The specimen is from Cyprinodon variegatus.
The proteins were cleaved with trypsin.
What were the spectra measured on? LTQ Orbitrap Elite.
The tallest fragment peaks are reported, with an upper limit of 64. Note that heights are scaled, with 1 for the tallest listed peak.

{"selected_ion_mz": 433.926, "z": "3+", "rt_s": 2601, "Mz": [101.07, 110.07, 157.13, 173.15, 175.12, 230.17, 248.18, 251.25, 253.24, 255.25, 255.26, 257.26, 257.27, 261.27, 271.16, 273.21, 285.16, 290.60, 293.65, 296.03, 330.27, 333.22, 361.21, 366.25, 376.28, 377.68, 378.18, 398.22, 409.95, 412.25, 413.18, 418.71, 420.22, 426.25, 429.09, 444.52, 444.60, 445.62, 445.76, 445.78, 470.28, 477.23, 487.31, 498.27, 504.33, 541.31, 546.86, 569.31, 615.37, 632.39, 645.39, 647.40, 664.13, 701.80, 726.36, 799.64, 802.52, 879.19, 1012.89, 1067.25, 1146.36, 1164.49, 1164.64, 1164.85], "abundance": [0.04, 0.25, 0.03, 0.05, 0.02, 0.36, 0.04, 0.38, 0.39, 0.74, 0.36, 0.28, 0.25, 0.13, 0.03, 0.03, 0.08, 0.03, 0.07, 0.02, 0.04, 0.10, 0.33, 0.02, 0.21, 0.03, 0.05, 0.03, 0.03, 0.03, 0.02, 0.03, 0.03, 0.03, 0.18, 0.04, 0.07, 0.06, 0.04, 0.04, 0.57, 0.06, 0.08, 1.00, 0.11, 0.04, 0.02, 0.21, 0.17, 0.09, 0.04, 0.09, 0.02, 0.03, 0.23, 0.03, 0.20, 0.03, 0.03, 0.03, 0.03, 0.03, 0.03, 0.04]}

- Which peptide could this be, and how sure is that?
  #1 (+229.16)-MHAVQQK(+229.16): confident, 99%

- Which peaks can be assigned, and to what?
  y1: 376.28
y2: 504.33
y3: 632.39
b1: 361.21
b2: 498.27
b3: 569.31
b3++: 285.16
y2-NH3: 487.31
y3-NH3: 615.37
a1: 333.22
a3: 541.31
Imm-Q: 101.07
Imm-H: 110.07
whole tag: 230.17